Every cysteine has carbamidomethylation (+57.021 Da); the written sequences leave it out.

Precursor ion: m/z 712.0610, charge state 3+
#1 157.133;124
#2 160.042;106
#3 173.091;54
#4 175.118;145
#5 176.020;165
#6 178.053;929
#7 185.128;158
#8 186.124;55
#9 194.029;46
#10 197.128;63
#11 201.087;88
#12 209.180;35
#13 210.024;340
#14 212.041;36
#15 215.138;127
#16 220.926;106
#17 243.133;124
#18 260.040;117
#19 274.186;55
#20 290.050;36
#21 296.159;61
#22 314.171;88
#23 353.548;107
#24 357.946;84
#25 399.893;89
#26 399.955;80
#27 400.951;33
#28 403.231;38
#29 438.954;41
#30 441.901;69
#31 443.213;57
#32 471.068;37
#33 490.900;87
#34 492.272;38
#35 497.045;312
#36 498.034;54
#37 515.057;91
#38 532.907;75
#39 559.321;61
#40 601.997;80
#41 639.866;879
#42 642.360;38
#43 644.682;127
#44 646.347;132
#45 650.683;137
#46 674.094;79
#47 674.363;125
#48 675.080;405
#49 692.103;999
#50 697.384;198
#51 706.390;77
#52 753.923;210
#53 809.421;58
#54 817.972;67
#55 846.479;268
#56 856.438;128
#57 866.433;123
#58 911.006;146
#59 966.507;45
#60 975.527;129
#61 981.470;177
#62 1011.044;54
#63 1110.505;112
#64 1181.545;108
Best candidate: LAEEGKLDPVVGRQPQIER, 0.99
Modifications: none; Precursor error: +3.3 ppm; Share of listed intensity explained: 34%; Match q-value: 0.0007; Precursor neutral mass: 2133.161 Da
Annotation: y1 at 175.118, y5 at 642.360, y8^2+ at 492.272, y11^2+ at 639.866, y12^2+ at 697.384, y13^2+ at 753.923, y14^2+ at 817.972, y15^2+ at 846.479, y16^2+ at 911.006, y17^2+ at 975.527, y17^3+ at 650.683, y18^2+ at 1011.044, b2 at 185.128, b3 at 314.171, b4 at 443.213, b8 at 856.438, y8-17 at 966.507, b3-18 at 296.159, b13-17^2+ at 674.363, a2 at 157.133, precursor-17^3+ at 706.390

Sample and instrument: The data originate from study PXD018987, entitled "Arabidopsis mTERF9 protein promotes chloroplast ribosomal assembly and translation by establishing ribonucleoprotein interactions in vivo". Organism of origin: Arabidopsis thaliana. Enzymatic digestion was performed using trypsin. Measured on Q Exactive.